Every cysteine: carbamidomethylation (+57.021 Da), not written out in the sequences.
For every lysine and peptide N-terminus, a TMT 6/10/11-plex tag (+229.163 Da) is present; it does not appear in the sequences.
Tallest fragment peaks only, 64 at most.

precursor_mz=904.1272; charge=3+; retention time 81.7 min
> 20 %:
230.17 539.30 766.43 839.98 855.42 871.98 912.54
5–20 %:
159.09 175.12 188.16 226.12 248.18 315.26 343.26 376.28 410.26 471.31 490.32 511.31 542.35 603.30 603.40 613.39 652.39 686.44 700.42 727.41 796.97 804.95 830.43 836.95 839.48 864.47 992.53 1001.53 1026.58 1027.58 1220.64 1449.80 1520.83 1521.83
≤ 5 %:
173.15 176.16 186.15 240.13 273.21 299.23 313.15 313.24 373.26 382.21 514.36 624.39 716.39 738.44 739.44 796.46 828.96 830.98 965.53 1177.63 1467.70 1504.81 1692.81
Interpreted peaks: 159.09 Imm-W | 175.12 y1 | 226.12 int. PAG | 230.17 tag ion | 313.15 int. PQS | 315.26 a1 | 343.26 b1 | 373.26 y3 | 471.31 b2 | 514.36 a3 | 542.35 b3 | 613.39 b4 | 700.42 b5 | 727.41 y7 | 855.42 y15^2 | 1001.53 b7 | 1220.64 y11-17 | 1467.70 y13-17 | 1692.81 y15-17
Match: LQAASWDPQSCPQERPAGEVVR [strong, 90%]
PTMs: only the fixed ones | Molecular formula: C113[13C]4H185N34[15N]O37S | Calculated monoisotopic mass: 2709.3496 Da | Matched intensity: 39% | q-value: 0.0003 | Source protein: Membrane protein MLC1 (Mlc1, Q8VHK5) | Location: 340-361

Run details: The analysed material came from Mus musculus. Experimental condition: material: spinal cord, Triton X-100 insoluble fraction; extract: 0.5% Triton X-100 insoluble fraction. Enzyme: trypsin. Acquisition instrument: Orbitrap Fusion Lumos.